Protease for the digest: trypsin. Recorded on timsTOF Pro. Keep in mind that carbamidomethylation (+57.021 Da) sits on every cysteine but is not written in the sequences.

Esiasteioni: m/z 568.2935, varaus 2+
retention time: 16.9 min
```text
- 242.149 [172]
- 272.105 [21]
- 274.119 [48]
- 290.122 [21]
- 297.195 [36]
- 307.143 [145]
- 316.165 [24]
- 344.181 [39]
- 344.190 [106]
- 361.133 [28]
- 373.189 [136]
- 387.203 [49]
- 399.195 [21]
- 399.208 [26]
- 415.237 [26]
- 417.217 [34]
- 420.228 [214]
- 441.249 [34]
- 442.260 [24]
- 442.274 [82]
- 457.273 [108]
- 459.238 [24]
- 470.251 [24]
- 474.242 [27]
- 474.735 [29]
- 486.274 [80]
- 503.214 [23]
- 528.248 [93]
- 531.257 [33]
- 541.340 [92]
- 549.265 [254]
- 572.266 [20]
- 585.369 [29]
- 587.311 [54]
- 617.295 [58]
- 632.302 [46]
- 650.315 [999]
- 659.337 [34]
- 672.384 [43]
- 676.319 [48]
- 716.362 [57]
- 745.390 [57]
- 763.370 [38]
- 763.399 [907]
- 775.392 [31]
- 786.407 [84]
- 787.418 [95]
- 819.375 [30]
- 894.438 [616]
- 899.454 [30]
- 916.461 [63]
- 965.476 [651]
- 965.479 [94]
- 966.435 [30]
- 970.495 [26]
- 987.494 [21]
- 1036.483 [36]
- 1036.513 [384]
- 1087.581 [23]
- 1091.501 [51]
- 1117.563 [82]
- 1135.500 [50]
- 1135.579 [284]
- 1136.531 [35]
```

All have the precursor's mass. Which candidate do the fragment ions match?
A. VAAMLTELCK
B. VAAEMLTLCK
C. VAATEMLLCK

Pick A, VAAMLTELCK.

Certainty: 99%
Fragment ions:
650.315: y5
763.399: y6
894.438: y7
1036.513: y9
1135.579: prec
549.265: y4
420.228: y3
242.149: b3
307.143: y2
373.189: b4
965.479: y8
486.274: b5
745.390: y6-H2O
716.362: b7
387.203: int AAML
274.119: int LC
632.302: y5-H2O
344.181: int LTE
417.217: int AMLT
531.257: y4-H2O
474.242: y8-H2O²⁺